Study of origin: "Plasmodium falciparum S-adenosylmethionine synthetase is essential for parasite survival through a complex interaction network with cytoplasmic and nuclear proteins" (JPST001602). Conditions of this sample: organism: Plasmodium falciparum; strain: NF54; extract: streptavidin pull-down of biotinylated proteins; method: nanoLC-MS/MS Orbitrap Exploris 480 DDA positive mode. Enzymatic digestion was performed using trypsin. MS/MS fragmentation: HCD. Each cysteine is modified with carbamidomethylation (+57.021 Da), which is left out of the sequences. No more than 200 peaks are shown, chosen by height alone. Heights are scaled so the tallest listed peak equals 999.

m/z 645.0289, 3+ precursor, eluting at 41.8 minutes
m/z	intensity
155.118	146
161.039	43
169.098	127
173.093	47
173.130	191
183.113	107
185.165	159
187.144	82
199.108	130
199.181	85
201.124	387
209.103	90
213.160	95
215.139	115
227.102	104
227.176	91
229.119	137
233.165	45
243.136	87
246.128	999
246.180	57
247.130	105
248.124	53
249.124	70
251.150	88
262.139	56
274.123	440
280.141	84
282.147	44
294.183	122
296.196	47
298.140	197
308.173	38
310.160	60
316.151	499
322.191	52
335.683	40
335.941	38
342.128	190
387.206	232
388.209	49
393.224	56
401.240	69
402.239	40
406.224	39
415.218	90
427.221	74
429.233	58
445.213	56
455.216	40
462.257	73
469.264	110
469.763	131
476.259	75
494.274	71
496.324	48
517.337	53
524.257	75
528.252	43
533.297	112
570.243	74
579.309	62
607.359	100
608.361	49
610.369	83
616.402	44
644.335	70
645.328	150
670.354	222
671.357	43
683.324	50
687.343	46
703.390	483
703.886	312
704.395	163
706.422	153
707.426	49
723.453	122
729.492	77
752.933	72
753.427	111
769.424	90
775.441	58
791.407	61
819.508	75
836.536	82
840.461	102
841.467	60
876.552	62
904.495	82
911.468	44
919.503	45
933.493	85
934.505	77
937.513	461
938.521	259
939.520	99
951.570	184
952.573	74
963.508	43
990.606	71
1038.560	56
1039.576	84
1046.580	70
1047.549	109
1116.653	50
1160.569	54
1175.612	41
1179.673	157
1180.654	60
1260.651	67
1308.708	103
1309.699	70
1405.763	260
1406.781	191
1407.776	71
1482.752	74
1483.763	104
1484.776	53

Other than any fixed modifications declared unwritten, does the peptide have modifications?
No, there is none to report.

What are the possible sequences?
LSDIVPEDIDILNHLVK
Estimated probability: 99%

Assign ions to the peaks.
173.130 is a2, 183.113 is b2-H2O, 201.124 is b2, 246.180 is y2, 298.140 is b3-H2O, 316.151 is b3, 342.128 is internal-PED, 401.240 is a4, 415.218 is internal-SDIV, 429.233 is b4, 455.216 is internal-PEDI, 496.324 is y4, 570.243 is internal-PEDID, 610.369 is y5, 683.324 is internal-PEDIDI, 703.390 is y12++, 703.886 is y12++ isotope, 704.395 is y12++ 2nd isotope, 706.422 is y6-NH3, 707.426 is y6-NH3 isotope, 723.453 is y6, 752.933 is y13++, 819.508 is y7-NH3, 836.536 is y7, 951.570 is y8, 952.573 is y8 isotope, 1179.673 is y10, 1308.708 is y11, 1405.763 is y12

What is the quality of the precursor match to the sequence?
The computed m/z is 645.0262; the error is therefore +4.2 ppm.